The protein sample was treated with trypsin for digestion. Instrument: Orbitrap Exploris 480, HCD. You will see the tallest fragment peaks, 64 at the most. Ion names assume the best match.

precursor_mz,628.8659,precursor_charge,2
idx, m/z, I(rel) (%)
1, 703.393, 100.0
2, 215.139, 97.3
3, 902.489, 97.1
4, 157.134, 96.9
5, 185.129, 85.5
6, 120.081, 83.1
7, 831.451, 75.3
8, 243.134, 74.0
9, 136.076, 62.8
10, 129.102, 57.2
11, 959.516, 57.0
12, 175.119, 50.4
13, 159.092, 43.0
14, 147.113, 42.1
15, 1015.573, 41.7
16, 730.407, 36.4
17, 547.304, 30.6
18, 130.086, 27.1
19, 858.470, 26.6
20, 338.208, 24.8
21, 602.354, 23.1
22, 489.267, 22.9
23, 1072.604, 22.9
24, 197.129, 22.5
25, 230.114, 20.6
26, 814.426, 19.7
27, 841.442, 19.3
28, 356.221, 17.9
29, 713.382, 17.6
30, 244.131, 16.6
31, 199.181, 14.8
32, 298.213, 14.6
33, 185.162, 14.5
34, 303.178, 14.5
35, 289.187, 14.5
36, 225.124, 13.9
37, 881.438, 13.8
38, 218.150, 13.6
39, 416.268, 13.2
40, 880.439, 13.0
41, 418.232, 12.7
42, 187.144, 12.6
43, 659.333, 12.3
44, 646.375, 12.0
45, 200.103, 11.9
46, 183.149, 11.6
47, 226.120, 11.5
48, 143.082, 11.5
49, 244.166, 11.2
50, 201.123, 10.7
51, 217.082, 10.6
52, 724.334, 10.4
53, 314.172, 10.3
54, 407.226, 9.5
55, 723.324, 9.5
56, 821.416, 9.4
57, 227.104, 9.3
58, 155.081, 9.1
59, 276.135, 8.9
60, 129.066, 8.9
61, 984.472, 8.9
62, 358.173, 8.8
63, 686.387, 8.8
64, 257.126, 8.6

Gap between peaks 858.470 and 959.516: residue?
Gap of 101.046 observed, consistent with residue mass 101.048 for threonine (T).

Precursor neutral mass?
Neutral mass = 2 × (m/z − 1.00728) = 1255.717 Da.

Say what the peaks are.
y1-H2O 129.102
y1-NH3 130.086
y1 147.113
a2 157.134
b2 185.129
y2-NH3 201.123
y2 218.150
y3 289.187
b3 298.213
internal LAE 314.172
internal TQQ 358.173
y4 418.232
y5 489.267
y6 602.354
y7-NH3 713.382
y7 730.407
y8-NH3 841.442
y8 858.470
y9 959.516
y10 1072.604

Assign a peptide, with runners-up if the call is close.
ALLTQQLAEAAK
Certainty: secure
Lower-ranked matches: none close
Likely interfering peptide: ELLAQGVMIQR [z=2] - y1 175.119, b2 243.134, y2 303.178, b3 356.221, y4 547.304, y5 646.375, y6 703.393, y7 831.451, y8 902.489, y9 1015.573